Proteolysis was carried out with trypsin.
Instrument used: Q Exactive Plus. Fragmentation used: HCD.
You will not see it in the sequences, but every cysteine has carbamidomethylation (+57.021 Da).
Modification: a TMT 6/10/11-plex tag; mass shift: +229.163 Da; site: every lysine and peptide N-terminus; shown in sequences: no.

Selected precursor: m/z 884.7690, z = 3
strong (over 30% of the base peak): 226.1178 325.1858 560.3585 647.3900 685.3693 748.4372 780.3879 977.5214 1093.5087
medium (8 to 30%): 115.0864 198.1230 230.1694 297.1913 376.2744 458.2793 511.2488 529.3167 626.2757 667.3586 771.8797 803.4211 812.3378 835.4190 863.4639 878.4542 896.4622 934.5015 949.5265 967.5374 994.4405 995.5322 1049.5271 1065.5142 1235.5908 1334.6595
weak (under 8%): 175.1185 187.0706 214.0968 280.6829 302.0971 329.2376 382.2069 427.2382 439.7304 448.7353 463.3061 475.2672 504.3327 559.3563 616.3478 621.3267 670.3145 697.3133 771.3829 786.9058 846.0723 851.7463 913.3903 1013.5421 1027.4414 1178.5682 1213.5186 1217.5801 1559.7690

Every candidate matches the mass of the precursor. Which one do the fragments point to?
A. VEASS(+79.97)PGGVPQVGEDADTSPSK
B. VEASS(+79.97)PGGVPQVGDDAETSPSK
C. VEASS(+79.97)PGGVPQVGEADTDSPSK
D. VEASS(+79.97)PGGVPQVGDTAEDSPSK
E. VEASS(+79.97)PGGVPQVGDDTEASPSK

Answer A: VEASS(+79.97)PGGVPQVGEDADTSPSK.

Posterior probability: 0.98
Ions assigned: 560.3585 (y3+) | 226.1178 (int. PQ) | 1093.5087 (b9+) | 685.3693 (b5-H3PO4+) | 780.3879 (y13++) | 647.3900 (y4+) | 325.1858 (int. VPQ) | 748.4372 (y5+) | 1235.5908 (y10+) | 995.5322 (b9-H3PO4+) | 863.4639 (y6+) | 1065.5142 (a9+) | 376.2744 (y1+) | 934.5015 (y7+) | 529.3167 (b3+) | 1049.5271 (y8+) | 626.2757 (int. PQVGED) | 994.4405 (b8+) | 230.1694 (cleaved tag) | 1334.6595 (y11+) | 511.2488 (int. PQVGE) | 198.1230 (int. PQ-CO) | 458.2793 (b2+) | 771.8797 (y13-NH3++) | 896.4622 (b8-H3PO4+) | 463.3061 (y2+) | 771.3829 (y13-H2O++) | 382.2069 (int. GVPQ) | 329.2376 (b1+) | 302.0971 (int. GED) | 1559.7690 (y13+) | 616.3478 (b4+) | 280.6829 (y3++) | 1178.5682 (y9+) | 187.0706 (int. GE) | 1217.5801 (y10-H2O+)